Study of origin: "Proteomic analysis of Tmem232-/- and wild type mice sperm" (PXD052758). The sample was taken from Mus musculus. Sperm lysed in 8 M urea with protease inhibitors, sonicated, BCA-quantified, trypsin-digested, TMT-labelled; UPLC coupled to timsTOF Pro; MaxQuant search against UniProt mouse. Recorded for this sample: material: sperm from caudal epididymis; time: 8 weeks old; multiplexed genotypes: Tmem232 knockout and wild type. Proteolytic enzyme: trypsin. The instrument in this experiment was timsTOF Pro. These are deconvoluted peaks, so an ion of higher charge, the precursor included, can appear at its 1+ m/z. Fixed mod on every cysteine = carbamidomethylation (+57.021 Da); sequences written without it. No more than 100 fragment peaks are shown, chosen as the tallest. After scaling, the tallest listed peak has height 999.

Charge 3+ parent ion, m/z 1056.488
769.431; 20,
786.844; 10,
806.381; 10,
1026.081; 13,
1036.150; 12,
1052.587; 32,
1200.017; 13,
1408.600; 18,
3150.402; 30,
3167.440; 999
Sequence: M(ox)KGQCEKCQEILSVDCSTNNPAQANLR
P(correct): 0.60
Other possibilities: none
Precursor neutral mass: 3166.442 Da
Peak annotations:
769.431,y(7)+
1200.017,b(20)++
1408.600,b(11)+
3167.440,prec+